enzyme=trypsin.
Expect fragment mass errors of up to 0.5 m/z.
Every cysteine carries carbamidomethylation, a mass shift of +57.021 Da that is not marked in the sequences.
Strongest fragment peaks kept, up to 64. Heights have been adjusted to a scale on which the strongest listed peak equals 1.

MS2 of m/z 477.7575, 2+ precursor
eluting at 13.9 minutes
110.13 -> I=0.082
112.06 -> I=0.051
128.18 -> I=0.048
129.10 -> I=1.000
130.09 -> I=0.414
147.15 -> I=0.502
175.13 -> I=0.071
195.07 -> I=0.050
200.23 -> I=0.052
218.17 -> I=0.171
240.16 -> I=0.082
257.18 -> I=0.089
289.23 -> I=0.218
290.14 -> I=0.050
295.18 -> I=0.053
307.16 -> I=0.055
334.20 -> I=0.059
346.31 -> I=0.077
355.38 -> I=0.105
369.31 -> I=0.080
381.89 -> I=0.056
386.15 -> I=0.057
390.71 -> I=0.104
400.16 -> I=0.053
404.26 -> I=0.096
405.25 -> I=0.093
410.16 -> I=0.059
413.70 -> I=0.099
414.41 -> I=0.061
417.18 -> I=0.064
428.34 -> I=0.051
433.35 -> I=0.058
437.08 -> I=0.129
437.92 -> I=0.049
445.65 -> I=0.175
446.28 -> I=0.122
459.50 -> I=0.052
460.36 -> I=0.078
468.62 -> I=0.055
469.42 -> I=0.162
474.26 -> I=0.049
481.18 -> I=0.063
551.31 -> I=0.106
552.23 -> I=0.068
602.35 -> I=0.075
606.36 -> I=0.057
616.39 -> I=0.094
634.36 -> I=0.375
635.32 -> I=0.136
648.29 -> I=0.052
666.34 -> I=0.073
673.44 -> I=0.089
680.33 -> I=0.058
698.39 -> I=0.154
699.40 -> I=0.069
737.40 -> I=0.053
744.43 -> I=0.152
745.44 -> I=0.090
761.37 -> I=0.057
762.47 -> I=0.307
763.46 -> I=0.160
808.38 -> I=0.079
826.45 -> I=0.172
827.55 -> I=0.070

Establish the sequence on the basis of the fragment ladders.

The precursor, m/z 477.7575 with charge state 2+, has neutral mass 953.500 Da.

y series | from C-terminus | start H2O + H+ (19.018):
y1 147.15: +128.13 = K/Q
y2 218.17: +71.02 = A
y3 289.23: +71.06 = A
y? 698.39: +409.16 = a gap that this step does not resolve
y? 826.45: +128.06 = K/Q
Going from the last y ion to the whole peptide (MH+): 128.06 = K/Q

The b series goes from the N-terminus, and its starting value is a proton (1.007):
b2 257.18: +256.17 = a mass that would fit K/Q + K/Q
b? 666.34: +409.16 = a gap that this step does not resolve
b? 737.40: +71.06 = A
MH+ minus water minus the last b ion: 199.10 = a mass that would fit A + K/Q

These singly charged ions give only part of the sequence: (K/Q)(K/Q)[409.16]AA(K/Q).

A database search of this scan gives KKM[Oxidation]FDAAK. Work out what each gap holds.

M[Oxidation]FD accounts for the 409.16 gap (calc. 409.131).
Calculated mass 953.500 Da; observed 953.500 Da.

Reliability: 99%
Peak labels: y1 (147.15), y2 (218.17), y3 (289.23), y6 (698.39), y7 (826.45), y7++ (413.70), b2 (257.18), b5 (666.34), b6 (737.40), b6++ (369.31), y1-H2O (129.10), y2-H2O (200.23), y6-H2O (680.33), b2-NH3 (240.16), b5-H2O (648.29), y4 or b3 (404.26), y5 or b4 (551.31), y6 isotope (699.40), y7 isotope (827.55)